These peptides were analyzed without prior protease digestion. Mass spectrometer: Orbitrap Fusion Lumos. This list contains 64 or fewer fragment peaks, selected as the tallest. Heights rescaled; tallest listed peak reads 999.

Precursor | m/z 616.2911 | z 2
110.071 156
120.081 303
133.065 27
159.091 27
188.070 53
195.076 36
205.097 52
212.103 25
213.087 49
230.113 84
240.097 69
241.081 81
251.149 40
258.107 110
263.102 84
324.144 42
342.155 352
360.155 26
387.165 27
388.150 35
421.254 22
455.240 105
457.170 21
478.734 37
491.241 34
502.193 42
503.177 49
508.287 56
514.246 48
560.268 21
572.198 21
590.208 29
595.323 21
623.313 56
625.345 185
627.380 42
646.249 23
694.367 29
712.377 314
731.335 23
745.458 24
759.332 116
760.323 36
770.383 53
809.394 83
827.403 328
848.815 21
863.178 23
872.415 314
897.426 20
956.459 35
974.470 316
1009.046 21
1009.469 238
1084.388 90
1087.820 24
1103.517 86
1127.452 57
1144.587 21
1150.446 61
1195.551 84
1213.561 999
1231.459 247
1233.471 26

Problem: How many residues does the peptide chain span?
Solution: Its length is 10 residues.

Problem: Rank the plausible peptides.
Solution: QEFDSGLLHW
Reliability: very strong

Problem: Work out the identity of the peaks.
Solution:
110.071	imm. H
120.081	imm. F
159.091	imm. W
205.097	y1
230.113	a2
240.097	b2-H2O
241.081	b2-NH3
251.149	internal-LH
258.107	b2
263.102	internal-FD
324.144	y2-H2O
342.155	y2
387.165	b3-H2O
388.150	b3-NH3
421.254	internal-GLLH
455.240	y3
478.734	y8-H2O++
502.193	b4-H2O
503.177	b4-NH3
514.246	b9++
590.208	b5-NH3
625.345	y5
646.249	b6-H2O
694.367	y6-H2O
712.377	y6
759.332	b7-H2O
809.394	y7-H2O
827.403	y7
872.415	b8-H2O
956.459	y8-H2O
974.470	y8
1009.469	b9-H2O
1103.517	y9

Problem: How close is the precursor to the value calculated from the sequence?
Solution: The error is +0.6 ppm relative to the theoretical m/z of 616.2907.

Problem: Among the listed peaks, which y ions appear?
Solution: y1, y2, y3, y5, y6, y7, y8 and y9.

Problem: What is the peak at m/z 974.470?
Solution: Identity of m/z 974.470: y8 - the last 8 residues (FDSGLLHW), charge 1+.